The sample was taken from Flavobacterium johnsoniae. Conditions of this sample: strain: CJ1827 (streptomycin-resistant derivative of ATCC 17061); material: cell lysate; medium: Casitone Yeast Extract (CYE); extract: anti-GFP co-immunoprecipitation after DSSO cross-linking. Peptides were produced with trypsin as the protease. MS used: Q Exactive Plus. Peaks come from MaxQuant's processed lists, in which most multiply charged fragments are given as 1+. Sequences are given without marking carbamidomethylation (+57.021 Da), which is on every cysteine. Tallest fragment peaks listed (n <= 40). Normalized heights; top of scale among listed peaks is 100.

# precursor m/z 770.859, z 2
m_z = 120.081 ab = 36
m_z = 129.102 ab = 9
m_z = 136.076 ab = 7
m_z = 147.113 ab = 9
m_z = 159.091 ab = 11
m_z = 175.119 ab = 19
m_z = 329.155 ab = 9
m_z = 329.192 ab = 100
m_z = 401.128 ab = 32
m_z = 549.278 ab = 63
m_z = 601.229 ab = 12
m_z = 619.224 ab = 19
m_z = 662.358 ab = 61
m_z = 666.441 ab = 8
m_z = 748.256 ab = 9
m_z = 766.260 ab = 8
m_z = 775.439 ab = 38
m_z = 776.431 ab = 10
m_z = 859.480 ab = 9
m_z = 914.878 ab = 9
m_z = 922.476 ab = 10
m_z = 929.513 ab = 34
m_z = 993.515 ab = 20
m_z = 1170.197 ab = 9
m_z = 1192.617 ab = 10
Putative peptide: (ac)-ENDFAM(ox)ILGYPGR, 85%
Modified residues: acetylation on the N-terminus and oxidation on M6
Chemical formula: C68H101N17O22S
Intensity explained: 83%
Cleavages seen: 8 of 12
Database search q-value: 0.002
Precursor neutral mass: 1539.703 Da
What each peak is:
m_z = 120.081 ab = 36 annotation = F immonium
m_z = 129.102 ab = 9 annotation = n/a
m_z = 136.076 ab = 7 annotation = Y immonium
m_z = 147.113 ab = 9 annotation = n/a
m_z = 159.091 ab = 11 annotation = n/a
m_z = 175.119 ab = 19 annotation = y_1
m_z = 329.155 ab = 9 annotation = n/a
m_z = 329.192 ab = 100 annotation = y_3
m_z = 401.128 ab = 32 annotation = b_3
m_z = 549.278 ab = 63 annotation = y_5
m_z = 601.229 ab = 12 annotation = b_5-H2O
m_z = 619.224 ab = 19 annotation = b_5
m_z = 662.358 ab = 61 annotation = y_6
m_z = 666.441 ab = 8 annotation = n/a
m_z = 748.256 ab = 9 annotation = b_6-H2O
m_z = 766.260 ab = 8 annotation = b_6
m_z = 775.439 ab = 38 annotation = y_7
m_z = 776.431 ab = 10 annotation = n/a
m_z = 859.480 ab = 9 annotation = n/a
m_z = 914.878 ab = 9 annotation = n/a
m_z = 922.476 ab = 10 annotation = y_8
m_z = 929.513 ab = 34 annotation = y_9-CH4SO
m_z = 993.515 ab = 20 annotation = y_9
m_z = 1170.197 ab = 9 annotation = n/a
m_z = 1192.617 ab = 10 annotation = n/a